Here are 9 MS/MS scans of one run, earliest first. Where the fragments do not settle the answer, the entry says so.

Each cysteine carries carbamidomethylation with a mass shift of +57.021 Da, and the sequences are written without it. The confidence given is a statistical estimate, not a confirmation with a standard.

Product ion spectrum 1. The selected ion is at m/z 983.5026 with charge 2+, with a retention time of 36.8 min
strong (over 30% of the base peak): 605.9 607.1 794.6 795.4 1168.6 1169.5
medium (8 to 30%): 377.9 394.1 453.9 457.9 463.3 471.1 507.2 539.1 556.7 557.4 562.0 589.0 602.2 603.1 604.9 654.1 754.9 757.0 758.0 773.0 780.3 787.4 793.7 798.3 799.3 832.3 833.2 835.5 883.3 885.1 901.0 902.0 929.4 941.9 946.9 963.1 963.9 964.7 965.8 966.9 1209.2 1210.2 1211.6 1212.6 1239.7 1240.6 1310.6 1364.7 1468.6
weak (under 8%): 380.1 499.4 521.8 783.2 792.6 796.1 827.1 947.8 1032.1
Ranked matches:
#1 GGGGVAVSAAAPAAGGAAAPAAESK (weak, 60%)
Measured neutral mass: 1964.991 Da
Assignments:
- 602.2: y6
- 929.4: y11
- 1168.6: y14
- 1239.7: y15
- 1310.6: y16
- 1468.6: y18
- 798.3: b11
- 1364.7: b19
- 780.3: b11-H2O
- 799.3: b11 M+1
- 1169.5: y14 M+1
- 1240.6: y15 M+1

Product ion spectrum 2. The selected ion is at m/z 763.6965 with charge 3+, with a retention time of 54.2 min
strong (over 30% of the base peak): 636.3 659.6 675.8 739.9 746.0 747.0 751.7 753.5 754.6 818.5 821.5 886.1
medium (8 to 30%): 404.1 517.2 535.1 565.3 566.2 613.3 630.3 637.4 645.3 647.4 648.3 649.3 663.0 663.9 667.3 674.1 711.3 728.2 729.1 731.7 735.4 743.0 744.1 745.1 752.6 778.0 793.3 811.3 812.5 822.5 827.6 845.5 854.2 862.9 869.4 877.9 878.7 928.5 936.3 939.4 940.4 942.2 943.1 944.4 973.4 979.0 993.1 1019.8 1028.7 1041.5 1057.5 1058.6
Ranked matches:
#1 GFQTTLYQGN[+0.9840]GGGANSVAPGYTK (strong, 90%)
Precursor error: -1.4 ppm | Intensity explained: 40% | Measured neutral mass: 2288.068 Da
Assignments:
- 565.3: y5
- 636.3: y6
- 735.4: y7
- 936.3: y9
- 647.4: y14²⁺
- 675.8: y15²⁺
- 739.9: y16²⁺
- 821.5: y17²⁺
- 877.9: y18²⁺
- 928.5: y19²⁺
- 979.0: y20²⁺
- 535.1: b5
- 648.3: b6
- 811.3: b7
- 939.4: b8
- 613.3: b12²⁺
- 778.0: b16²⁺
- 827.6: b17²⁺
- 862.9: b18²⁺
- 630.3: b6-H2O
- 818.5: b17-H2O²⁺
- 566.2: y5 M+1
- 637.4: y6 M+1
- 940.4: b8 M+1

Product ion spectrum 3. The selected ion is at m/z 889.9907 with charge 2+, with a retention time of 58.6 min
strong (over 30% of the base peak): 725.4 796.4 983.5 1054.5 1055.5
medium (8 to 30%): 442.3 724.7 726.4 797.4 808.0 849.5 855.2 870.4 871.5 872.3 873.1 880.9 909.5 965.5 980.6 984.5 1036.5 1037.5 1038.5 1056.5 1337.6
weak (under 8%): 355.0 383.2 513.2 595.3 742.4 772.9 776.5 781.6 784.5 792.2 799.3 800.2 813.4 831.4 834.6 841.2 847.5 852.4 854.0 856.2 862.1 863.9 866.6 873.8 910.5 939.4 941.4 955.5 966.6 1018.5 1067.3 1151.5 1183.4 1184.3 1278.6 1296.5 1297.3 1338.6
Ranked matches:
#1 ASTAVAAGLGAIAPDAPAVR (very strong, 99%)
Precursor error: -1.0 ppm | Intensity explained: 64% | Measured neutral mass: 1777.967 Da
Assignments:
- 442.3: y4
- 513.2: y5
- 725.4: y7
- 796.4: y8
- 909.5: y9
- 980.6: y10
- 1037.5: y11
- 1278.6: y14
- 742.4: b9
- 799.3: b10
- 870.4: b11
- 983.5: b12
- 1054.5: b13
- 1151.5: b14
- 1337.6: b16
- 852.4: b11-H2O
- 965.5: b12-H2O
- 1036.5: b13-H2O
- 955.5: a12
- 880.9: parent-H2O²⁺
- 726.4: y7 M+1
- 797.4: y8 M+1
- 910.5: y9 M+1
- 966.6: b12-H2O M+1
- 984.5: b12 M+1
- 1055.5: b13 M+1
- 1338.6: b16 M+1

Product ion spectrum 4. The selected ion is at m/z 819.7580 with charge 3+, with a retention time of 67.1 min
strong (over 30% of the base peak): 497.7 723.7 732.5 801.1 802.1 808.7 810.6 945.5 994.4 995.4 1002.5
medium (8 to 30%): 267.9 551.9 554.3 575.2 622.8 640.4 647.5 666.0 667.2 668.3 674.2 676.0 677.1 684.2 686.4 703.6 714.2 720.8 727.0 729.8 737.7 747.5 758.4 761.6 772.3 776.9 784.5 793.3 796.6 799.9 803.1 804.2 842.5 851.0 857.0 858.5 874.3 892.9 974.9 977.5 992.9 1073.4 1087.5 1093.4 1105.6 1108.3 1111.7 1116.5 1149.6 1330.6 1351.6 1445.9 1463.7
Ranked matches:
#1 IEILGTNTPTAPAALPTNN[+0.9840]GTYAR (moderate, 70%)
#2 IEILGTNTPTAPAALPTN[+0.9840]NGTYAR (very weak, 15%)
The site of the modification is ambiguous.
Measured neutral mass: 2456.252 Da
Assignments (best match):
- 994.4: y9
- 497.7: y9²⁺
- 554.3: y10²⁺
- 674.2: y13²⁺
- 808.7: y16²⁺
- 1108.3: y22²⁺
- 842.5: b8
- 1111.7: b11
- 640.4: b13²⁺
- 676.0: b14²⁺
- 1463.7: b15
- 732.5: b15²⁺
- 974.9: b20²⁺
- 723.7: b15-H2O²⁺
- 995.4: y9 M+1

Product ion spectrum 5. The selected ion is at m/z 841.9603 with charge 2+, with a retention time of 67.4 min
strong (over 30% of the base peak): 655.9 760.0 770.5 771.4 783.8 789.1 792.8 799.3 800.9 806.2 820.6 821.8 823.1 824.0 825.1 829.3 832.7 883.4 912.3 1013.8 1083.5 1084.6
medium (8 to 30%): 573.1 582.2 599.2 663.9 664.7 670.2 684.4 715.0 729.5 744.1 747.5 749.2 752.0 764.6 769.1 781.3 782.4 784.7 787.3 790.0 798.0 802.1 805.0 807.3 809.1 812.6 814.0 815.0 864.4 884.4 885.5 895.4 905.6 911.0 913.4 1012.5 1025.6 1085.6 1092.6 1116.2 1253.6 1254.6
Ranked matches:
#1 NQDAGLAELPATVAALK selected as M+1 (strong, 90%)
Intensity explained: 25% | Measured neutral mass: 1681.906 Da (M+1 peak)
Assignments:
- 770.5: y8
- 883.4: y9
- 1012.5: y10
- 1083.5: y11
- 1253.6: y13
- 599.2: b6
- 670.2: b7
- 799.3: b8
- 912.3: b9
- 582.2: b6-NH3
- 781.3: b8-H2O
- 895.4: b9-NH3
- 832.7: parent-H2O²⁺
- 884.4: y9 M+1
- 913.4: b9 M+1

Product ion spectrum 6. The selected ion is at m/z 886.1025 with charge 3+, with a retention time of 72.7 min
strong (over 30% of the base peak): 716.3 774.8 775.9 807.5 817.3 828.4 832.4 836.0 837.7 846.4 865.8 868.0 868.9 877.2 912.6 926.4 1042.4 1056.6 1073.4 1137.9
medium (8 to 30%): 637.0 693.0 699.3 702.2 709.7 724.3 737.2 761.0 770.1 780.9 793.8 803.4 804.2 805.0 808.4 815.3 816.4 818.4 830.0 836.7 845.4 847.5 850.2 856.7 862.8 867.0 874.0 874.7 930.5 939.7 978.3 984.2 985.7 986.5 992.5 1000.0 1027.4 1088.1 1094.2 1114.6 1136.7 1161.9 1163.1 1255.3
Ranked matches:
#1 SAGQNQVM[+15.9949]PLPGLGDEDLGNSIVEAK selected as M+1 (weak, 60%)
Measured neutral mass: 2655.286 Da (M+1 peak)
Assignments:
- 817.3: y8
- 930.5: y9
- 807.5: y16²⁺
- 912.6: y18²⁺
- 832.4: b8
- 1042.4: b10
- 1255.3: b25²⁺
- 815.3: b8-NH3
- 816.4: b8-NH3 M+1
- 818.4: y8 M+1

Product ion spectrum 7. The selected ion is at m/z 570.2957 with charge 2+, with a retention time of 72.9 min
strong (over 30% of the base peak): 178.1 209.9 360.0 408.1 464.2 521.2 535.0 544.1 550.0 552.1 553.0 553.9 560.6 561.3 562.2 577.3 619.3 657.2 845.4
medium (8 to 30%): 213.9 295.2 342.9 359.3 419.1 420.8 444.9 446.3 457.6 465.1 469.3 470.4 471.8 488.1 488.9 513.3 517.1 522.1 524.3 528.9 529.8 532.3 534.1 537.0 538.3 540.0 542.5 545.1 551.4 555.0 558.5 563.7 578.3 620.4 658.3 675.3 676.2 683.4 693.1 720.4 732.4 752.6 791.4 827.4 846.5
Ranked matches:
#1 EAFDVLGLM[+15.9949]K selected as M+1 (very strong, 99%)
Intensity explained: 21% | Measured neutral mass: 1138.577 Da (M+1 peak)
Assignments:
- 464.2: y4
- 577.3: y5
- 791.4: y7
- 675.3: b6
- 732.4: b7
- 845.4: b8
- 827.4: b8-H2O
- 560.6: parent-H2O²⁺
- 465.1: y4 M+1
- 578.3: y5 M+1
- 846.5: b8 M+1

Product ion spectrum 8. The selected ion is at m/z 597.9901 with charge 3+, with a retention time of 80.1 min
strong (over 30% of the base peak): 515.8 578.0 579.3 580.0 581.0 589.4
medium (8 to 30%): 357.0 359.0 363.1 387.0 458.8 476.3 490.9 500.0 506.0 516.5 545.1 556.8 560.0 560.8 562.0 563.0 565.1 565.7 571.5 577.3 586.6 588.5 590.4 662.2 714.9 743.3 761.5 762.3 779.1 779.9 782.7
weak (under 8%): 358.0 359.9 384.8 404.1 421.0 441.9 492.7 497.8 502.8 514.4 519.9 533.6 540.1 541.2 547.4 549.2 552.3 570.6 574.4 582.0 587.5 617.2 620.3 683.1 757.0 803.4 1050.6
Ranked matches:
#1 SFAPDVTAQIVSVISEK selected as M+1 (strong, 90%)
Intensity explained: 18% | Measured neutral mass: 1790.948 Da (M+1 peak)
Assignments:
- 363.1: y3
- 476.3: y4
- 662.2: y6
- 761.5: y7
- 779.1: y15²⁺
- 617.2: b6
- 515.8: b10²⁺
- 565.7: b11²⁺
- 714.9: b14²⁺
- 743.3: y14²⁺ or y7-H2O
- 762.3: y7 M+1

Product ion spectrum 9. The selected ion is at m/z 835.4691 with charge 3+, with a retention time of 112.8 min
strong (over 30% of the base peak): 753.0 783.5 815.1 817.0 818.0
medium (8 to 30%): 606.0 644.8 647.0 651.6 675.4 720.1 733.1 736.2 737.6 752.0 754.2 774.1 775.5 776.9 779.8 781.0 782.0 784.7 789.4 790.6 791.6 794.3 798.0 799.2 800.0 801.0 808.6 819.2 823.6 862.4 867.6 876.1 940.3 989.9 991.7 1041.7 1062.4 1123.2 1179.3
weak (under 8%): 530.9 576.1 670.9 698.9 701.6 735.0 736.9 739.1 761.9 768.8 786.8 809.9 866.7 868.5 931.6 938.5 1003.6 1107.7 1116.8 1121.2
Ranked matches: no reliable match
Measured neutral mass: 2503.385 Da

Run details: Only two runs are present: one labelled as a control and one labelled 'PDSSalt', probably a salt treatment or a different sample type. Cleavage enzyme: trypsin. The fragments were produced by CID. Fragment tolerance: 0.5 m/z.